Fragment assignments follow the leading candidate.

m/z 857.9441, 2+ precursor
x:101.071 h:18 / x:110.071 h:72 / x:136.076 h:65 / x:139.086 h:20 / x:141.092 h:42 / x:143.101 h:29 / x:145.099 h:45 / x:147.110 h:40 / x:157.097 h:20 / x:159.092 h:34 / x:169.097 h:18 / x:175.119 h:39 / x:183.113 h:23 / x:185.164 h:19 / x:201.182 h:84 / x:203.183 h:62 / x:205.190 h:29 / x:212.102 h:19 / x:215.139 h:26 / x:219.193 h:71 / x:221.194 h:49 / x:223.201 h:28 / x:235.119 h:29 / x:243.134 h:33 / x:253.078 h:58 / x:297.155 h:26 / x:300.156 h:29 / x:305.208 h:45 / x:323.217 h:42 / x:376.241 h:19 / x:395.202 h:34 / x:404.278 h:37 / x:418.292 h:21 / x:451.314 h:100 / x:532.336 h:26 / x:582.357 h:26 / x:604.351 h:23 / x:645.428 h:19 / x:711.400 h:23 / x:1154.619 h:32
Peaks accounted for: y1 (451.314), y2 (582.357), y3 (711.400), y7 (1154.619), b2 (243.134), b3 (300.156), a2 (215.139), immonium Q (101.071)
Top candidate: IEGFNPAQFEMK(+304.21) - confident, 99%
PTMs: an iTRAQ 8-plex tag on K12; Mass error: +2.0 ppm; Cleavages seen: 6 of 11; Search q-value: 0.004; Order not shown by the fragments: I1-E2, F4-N5, P6-F9

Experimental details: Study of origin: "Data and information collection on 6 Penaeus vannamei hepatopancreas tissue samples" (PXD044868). The sample derives from Penaeus vannamei. The sample: material: hepatopancreas; treatment: white spot syndrome virus infection; time: 12 h post infection. Digestion of the proteins employed trypsin. Source instrument: Q Exactive HF.